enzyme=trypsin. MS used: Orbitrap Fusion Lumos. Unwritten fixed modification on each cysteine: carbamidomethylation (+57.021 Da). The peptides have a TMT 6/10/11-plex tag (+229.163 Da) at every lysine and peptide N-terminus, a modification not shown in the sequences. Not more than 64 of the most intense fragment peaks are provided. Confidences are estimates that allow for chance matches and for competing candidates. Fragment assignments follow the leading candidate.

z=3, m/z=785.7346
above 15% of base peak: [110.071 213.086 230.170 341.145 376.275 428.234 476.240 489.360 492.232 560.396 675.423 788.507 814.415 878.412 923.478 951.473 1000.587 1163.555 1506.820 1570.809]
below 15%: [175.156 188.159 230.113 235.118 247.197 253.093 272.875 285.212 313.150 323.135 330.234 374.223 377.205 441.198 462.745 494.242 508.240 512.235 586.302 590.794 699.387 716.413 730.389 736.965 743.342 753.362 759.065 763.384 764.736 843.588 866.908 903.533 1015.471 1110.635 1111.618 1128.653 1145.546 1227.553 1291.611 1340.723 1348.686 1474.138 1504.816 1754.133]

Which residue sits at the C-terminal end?
The residue is lysine (K).

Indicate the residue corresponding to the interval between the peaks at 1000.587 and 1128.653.
The match is glutamine (Q): gap 128.066, residue mass 128.059.

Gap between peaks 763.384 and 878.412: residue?
The observed gap, 115.028, agrees with the residue mass of aspartate (D), 115.027.

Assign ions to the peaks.
376.275,y_1 +K
489.360,y_2 +I
560.396,y_3 +A
675.423,y_4 +D
788.507,y_5 +L
903.533,y_6 +D
1000.587,y_7 +P
1128.653,y_8 +Q
1340.723,y_10 +PD
377.205,b_1 +M(ox)
492.232,b_2 +N(deam)
763.384,b_5 +GTL
878.412,b_6 +D
1015.471,b_7 +H
508.240,b_7++
1227.553,b_9 +PD
1110.635,y_8-H2O
1111.618,y_8-NH3
730.389,y_11-H2O++
923.478,y_15-H2O++
428.234,b_2-CH4SO
586.302,b_4-CH4SO
699.387,b_5-CH4SO
814.415,b_6-CH4SO
951.473,b_7-CH4SO
1163.555,b_9-CH4SO
1291.611,b_10-CH4SO
213.086,int PD
235.118,int HP
253.093,int DH
341.145,int PDQ
441.198,int PDLD
512.235,int PDLDA
110.071,imm. H
230.170,whole tag

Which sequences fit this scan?
M(ox)N(deam)GTLDHPDQPDLDAIK
P(correct): 99%
Competing matches: none

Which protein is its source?
CUGBP Elav-like family member 1 (Celf1, P28659), residues 1 to 17.

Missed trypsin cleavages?
The peptide contains none.

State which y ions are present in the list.
y1, y2, y3, y4, y5, y6, y7, y8 and y10.